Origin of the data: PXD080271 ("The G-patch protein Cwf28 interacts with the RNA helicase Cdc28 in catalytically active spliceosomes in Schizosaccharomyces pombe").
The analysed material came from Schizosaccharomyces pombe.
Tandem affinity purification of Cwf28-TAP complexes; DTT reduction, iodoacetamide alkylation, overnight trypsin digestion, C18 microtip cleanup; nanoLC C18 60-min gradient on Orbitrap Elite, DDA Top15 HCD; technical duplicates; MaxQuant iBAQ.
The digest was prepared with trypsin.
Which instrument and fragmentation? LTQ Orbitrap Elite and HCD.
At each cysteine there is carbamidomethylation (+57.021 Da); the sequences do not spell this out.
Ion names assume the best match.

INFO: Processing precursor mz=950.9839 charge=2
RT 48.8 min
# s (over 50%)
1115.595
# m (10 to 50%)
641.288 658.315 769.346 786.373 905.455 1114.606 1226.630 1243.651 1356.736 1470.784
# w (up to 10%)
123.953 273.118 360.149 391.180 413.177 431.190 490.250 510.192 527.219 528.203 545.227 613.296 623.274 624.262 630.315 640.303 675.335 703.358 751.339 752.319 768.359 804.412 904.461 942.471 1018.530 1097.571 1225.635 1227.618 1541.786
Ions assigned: 273.118 b3, 360.149 b4, 391.180 y3, 413.177 b5-H2O, 431.190 b5, 490.250 y4, 527.219 b6-H2O, 528.203 b6-NH3, 545.227 b6, 640.303 b7-H2O, 641.288 b7-NH3, 658.315 b7, 703.358 y6, 768.359 b8-H2O, 769.346 b8-NH3, 786.373 b8, 804.412 y7, 905.455 y8, 942.471 prec-NH3^2, 1018.530 y9, 1097.571 b11, 1115.595 y10, 1225.635 y11-H2O, 1226.630 y11-NH3, 1243.651 y11, 1356.736 y12, 1470.784 y13, 1541.786 y14
Peptide matches: {"SANSANLQPITTNVVN(+0.98)EK": "90%"}
Modifications: deamidation on N16
Elemental formula: C79H133N23O31
Calculated monoisotopic mass: 1899.9538 Da
Mass error: -0.3 ppm
Intensity explained: 86%
Cleavages seen: 12 of 17
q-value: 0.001
Protein: Pre-mRNA-splicing factor cwf28 (cwf28, O43031)
Taxon: Schizosaccharomyces pombe
Measured neutral mass: 1899.953 Da